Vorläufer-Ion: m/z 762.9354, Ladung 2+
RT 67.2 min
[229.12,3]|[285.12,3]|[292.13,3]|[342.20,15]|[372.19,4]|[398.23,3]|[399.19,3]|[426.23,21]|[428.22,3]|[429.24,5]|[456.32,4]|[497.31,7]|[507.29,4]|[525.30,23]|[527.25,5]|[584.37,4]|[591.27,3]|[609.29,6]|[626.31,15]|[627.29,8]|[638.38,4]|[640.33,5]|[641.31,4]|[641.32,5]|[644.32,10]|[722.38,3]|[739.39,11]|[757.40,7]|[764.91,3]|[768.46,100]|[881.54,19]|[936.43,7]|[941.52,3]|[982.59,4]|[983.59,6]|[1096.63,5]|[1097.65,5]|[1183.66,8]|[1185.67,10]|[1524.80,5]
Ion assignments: y4 at 456.32 | y5 +Q at 584.37 | y7 +PS at 768.46 | y8 +I at 881.54 | y9 +T at 982.59 | y10 +N at 1096.63 | y11 +S at 1183.66 | b2 +VE at 229.12 | b3 +L at 342.20 | b4 +S at 429.24 | b6 +NT at 644.32 | b7 +I at 757.40 | b6-18 at 626.31 | b6-17 at 627.29 | b7-18 at 739.39 | int. NTIP at 426.23 | int. PSQLV at 525.30
Peptide call: VELSNTIPSQLVPK [high]
Precursor error: +0.2 ppm; Backbone bonds with an ion: 8 of 13; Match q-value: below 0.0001; Order not shown by the fragments: V1-E2, P8-S9, L11-K14

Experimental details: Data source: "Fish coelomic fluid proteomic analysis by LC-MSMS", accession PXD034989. Protease for the digest: trypsin. Data acquired on timsTOF Pro.